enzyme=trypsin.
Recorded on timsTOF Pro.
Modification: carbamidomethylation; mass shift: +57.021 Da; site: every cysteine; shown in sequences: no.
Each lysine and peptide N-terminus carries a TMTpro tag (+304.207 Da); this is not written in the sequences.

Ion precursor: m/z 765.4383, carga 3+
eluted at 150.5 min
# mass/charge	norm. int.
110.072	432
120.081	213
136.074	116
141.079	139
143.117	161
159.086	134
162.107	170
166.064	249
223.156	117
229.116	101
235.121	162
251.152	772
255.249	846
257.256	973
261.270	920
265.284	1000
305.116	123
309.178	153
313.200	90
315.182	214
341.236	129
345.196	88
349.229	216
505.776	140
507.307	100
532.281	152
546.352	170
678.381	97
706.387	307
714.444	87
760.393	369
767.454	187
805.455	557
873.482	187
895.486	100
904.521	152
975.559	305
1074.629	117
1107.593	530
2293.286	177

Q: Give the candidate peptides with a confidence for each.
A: QLCVVAVLPHILDTGAAGR
Est. probability: 0.99
Other candidates: none

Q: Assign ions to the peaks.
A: y6+ 532.281, y8+ 760.393, y9+ 873.482, y10++ 505.776, y11+ 1107.593, b2+ 546.352, b3+ 706.387, b4+ 805.455, b5+ 904.521, b6+ 975.559, b7+ 1074.629, a3+ 678.381, imm. H 110.072